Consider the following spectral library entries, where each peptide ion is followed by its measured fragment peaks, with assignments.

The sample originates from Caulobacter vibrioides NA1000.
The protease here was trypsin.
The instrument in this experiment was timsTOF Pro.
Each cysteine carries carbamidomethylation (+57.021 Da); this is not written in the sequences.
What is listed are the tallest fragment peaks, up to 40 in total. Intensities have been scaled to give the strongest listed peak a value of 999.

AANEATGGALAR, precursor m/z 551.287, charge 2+
* 244.091 ... 77 = internal NE
* 257.125 ... 58 = b3+
* 298.106 ... 63
* 315.133 ... 51 = internal ANE
* 341.149 ... 58
* 343.119 ... 45
* 359.243 ... 34 = y3+
* 369.143 ... 88 = b4-NH3+
* 386.168 ... 139 = b4+
* 412.183 ... 54
* 422.171 ... 33
* 429.202 ... 31
* 430.278 ... 28 = y4+
* 453.238 ... 28
* 454.221 ... 43
* 457.206 ... 49 = b5+
* 469.210 ... 33
* 487.297 ... 154 = y5+
* 512.261 ... 45
* 533.773 ... 37
* 544.321 ... 453 = y6+
* 545.333 ... 100
* 627.354 ... 41 = y7-H2O+
* 645.368 ... 999 = y7+
* 654.351 ... 33
* 698.397 ... 124 = y8-H2O+
* 716.406 ... 826 = y8+
* 725.327 ... 29 = b9-H2O+
* 827.439 ... 72 = y9-H2O+
* 845.451 ... 253 = y9+
* 855.430 ... 58
* 923.463 ... 88
* 941.468 ... 67
* 941.473 ... 61
* 959.494 ... 93 = y10+
* 961.500 ... 35
* 994.511 ... 31
* 1040.502 ... 43
* 1083.552 ... 65
* 1083.565 ... 59
ID confidence: high, 99%

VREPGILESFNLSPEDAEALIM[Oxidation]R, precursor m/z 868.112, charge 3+
* 258.157 ... 54 = y2-CH4SO+
* 322.152 ... 34 = y2+
* 371.238 ... 61 = y3-CH4SO+
* 383.737 ... 34
* 435.236 ... 61 = y3+
* 532.242 ... 43
* 548.324 ... 72 = y4+
* 548.786 ... 48
* 555.365 ... 39 = y5-CH4SO+
* 555.801 ... 63 = b10-H2O++
* 607.833 ... 43
* 619.355 ... 83 = y5+
* 619.365 ... 45
* 657.366 ... 45
* 664.883 ... 51
* 699.390 ... 38
* 708.390 ... 32
* 765.462 ... 125 = b7+
* 862.774 ... 122
* 893.490 ... 112
* 894.511 ... 87 = b8+
* 919.117 ... 68
* 934.472 ... 68 = y8+
* 981.534 ... 84 = b9+
* 1085.067 ... 36
* 1096.563 ... 57 = y10-CH4SO+
* 1160.561 ... 999 = y10+
* 1163.564 ... 35
* 1242.647 ... 310 = b11+
* 1247.587 ... 309 = y11+
* 1249.602 ... 64
* 1355.736 ... 456 = b12+
* 1406.739 ... 40
* 1442.765 ... 675 = b13+
* 1951.952 ... 70
* 1983.969 ... 59 = b18+
* 2168.084 ... 56 = b20+
* 2584.310 ... 121
* 2588.314 ... 63
* 2603.333 ... 133
ID confidence: high, 99%